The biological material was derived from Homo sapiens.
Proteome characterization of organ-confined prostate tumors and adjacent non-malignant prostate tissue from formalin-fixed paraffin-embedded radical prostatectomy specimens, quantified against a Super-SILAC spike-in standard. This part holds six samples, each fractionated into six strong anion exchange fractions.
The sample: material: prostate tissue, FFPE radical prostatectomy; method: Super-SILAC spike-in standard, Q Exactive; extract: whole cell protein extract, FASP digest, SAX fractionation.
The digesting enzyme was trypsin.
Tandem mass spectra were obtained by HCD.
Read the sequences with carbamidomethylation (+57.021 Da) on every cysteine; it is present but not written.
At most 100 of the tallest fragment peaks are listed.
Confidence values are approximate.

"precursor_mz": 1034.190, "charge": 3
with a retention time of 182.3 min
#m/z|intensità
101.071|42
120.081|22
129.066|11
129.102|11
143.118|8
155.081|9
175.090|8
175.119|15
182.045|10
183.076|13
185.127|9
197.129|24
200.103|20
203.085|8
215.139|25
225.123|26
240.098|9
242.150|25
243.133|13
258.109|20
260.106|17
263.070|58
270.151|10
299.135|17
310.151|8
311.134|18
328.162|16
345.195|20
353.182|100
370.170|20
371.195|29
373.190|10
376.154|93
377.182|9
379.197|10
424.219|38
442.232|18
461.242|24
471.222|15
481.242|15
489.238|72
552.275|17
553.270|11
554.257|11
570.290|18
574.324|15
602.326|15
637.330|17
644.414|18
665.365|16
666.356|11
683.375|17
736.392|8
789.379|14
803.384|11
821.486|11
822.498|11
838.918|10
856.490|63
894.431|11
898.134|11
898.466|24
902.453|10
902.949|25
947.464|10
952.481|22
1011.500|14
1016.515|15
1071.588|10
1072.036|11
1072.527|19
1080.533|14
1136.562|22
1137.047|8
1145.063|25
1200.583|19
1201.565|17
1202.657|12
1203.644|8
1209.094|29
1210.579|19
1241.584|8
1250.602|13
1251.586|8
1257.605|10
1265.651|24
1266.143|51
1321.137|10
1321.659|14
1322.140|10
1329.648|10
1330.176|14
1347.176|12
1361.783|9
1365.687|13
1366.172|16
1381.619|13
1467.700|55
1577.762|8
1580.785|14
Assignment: ELQAQLQEQQVQVEMDMSKPDLTAALR as its M+1 isotope, good, 90%
Modified residues: none; Monoisotopic mass: 3098.5376 Da; Protein: Desmin (DES, P17661); Organism: Homo sapiens; Measured neutral mass: 3099.548 Da (M+1 peak)
Annotated peaks:
353.18,b3-H2O
856.49,y8
1266.14,y22²⁺ iso1
101.07,imm Q
424.22,b4-H2O
371.20,b3
1209.09,y21²⁺
225.12,b2-H2O
1145.06,y20²⁺
215.14,a2
902.95,y16²⁺
1265.65,y22²⁺
1136.56,y20-NH3²⁺
952.48,y17²⁺
1200.58,y21-NH3²⁺
644.41,y6
570.29,b5
442.23,b4
552.28,b5-H2O
683.38,b6
328.16,int(QAQ)
665.37,b6-H2O
1016.52,y18²⁺
175.12,y1
789.38,y14²⁺
1080.53,y19²⁺
243.13,b2
1202.66,y11
666.36,b6-NH3
553.27,b5-NH3
894.43,y16-NH3²⁺
1072.04,y19-NH3²⁺
1329.65,y23²⁺
838.92,y15²⁺
1321.14,y23-NH3²⁺
1577.76,y14